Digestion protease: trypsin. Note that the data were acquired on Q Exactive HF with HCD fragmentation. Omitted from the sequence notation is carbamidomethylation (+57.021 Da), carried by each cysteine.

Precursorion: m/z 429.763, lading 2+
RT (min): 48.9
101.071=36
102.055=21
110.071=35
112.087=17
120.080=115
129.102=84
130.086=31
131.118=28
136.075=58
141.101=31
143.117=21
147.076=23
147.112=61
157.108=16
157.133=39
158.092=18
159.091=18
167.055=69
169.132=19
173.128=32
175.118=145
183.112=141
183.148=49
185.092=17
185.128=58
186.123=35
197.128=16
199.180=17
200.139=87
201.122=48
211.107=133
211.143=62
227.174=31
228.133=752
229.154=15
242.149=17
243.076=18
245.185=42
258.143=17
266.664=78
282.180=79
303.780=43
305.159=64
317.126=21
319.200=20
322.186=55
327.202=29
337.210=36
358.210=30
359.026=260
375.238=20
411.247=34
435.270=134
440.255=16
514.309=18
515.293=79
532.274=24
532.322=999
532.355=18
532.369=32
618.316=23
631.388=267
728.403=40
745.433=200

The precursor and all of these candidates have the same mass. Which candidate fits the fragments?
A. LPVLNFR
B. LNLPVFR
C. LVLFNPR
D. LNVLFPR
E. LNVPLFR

Best fit: E
The counts of b and y ions that match are 4 for A, 5 for B, 2 for C, 7 for D and 9 for E.

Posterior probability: 99%
Marked peaks: 112.087 [immonium R-NH3] | 120.080 [immonium F] | 157.108 [y1-H2O] | 158.092 [y1-NH3] | 169.132 [internal VP-CO] | 175.118 [y1] | 183.148 [internal PL-CO] | 197.128 [internal VP] | 200.139 [a2] | 211.107 [b2-NH3] | 211.143 [internal PL] | 228.133 [b2] | 266.664 [y4(2+)] | 305.159 [y2-NH3] | 322.186 [y2] | 327.202 [b3] | 358.210 [internal PLF] | 435.270 [y3] | 514.309 [y4-H2O] | 515.293 [y4-NH3] | 532.322 [y4] | 631.388 [y5] | 728.403 [y6-NH3] | 745.433 [y6]